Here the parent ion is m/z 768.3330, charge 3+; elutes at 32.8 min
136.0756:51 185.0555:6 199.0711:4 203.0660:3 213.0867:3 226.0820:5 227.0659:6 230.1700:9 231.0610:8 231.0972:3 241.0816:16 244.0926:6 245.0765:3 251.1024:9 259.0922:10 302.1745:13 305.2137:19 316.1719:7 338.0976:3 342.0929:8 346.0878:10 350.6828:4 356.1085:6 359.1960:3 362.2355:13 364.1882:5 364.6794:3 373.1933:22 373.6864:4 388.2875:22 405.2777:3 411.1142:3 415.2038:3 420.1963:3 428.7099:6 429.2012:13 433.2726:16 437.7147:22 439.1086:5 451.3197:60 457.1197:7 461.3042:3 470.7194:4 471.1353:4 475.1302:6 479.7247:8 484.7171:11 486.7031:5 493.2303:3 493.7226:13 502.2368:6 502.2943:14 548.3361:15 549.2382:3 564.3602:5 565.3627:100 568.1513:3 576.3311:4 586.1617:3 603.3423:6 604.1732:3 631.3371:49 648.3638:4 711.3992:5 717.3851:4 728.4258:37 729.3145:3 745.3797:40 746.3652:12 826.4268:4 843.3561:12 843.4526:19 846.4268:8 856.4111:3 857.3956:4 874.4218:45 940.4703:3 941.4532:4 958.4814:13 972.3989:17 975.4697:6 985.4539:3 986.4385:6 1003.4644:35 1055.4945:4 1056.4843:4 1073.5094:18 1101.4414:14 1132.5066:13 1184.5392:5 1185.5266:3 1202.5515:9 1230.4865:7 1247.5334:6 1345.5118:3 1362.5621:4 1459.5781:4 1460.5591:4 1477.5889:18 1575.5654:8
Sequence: [+304.2071]-GAS[+79.9663]ENEEEDDDYNK[+304.2071]
ID confidence: 99%
PTMs: a TMTpro tag on the N-terminus, phosphorylation on S3 and a TMTpro tag on K14
Calculated mass: 2301.9771 Da
Mass error: +0.0 ppm
Explained intensity: 69%
Bond coverage: 12 of 13
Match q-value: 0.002
Species: Homo sapiens
Measured neutral mass: 2301.977 Da
Residues whose order the peaks leave open: S3-E4
Marked peaks:
- 136.0756: imm Y
- 203.0660: int. DD-CO
- 226.0820: int. EN-H2O
- 227.0659: int. ED-H2O
- 231.0610: int. DD
- 231.0972: int. EE-CO
- 241.0816: int. EE-H2O
- 244.0926: int. EN
- 245.0765: int. ED
- 259.0922: int. EE
- 305.2137: cleaved tag
- 346.0878: int. DDD
- 362.2355: b1
- 405.2777: a2
- 433.2726: b2
- 451.3197: y1
- 475.1302: int. EDDD
- 502.2943: b3-H3PO4
- 548.3361: y2-NH3
- 565.3627: y2
- 631.3371: b4-H3PO4
- 711.3992: y3-NH3
- 728.4258: y3
- 729.3145: b4
- 745.3797: b5-H3PO4
- 826.4268: y4-NH3
- 843.3561: b5
- 843.4526: y4
- 874.4218: b6-H3PO4
- 940.4703: y5-H2O
- 941.4532: y5-NH3
- 958.4814: y5
- 972.3989: b6
- 1003.4644: b7-H3PO4
- 1055.4945: y6-H2O
- 1056.4843: y6-NH3
- 1073.5094: y6
- 1101.4414: b7
- 1132.5066: b8-H3PO4
- 1184.5392: y7-H2O
- 1185.5266: y7-NH3
- 1202.5515: y7
- 1230.4865: b8
- 1247.5334: b9-H3PO4
- 1345.5118: b9
- 1362.5621: b10-H3PO4
- 1477.5889: b11-H3PO4
- 1575.5654: b11

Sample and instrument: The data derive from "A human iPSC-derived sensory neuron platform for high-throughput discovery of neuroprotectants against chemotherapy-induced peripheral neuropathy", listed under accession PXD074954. The specimen is from Homo sapiens. Recorded for this sample: run type: fraction series; extract: Fe-NTA phosphopeptide enrichment; fraction: 17. The protease used was trypsin. Spectra were acquired by HCD fragmentation; the instrument was Orbitrap Ascend.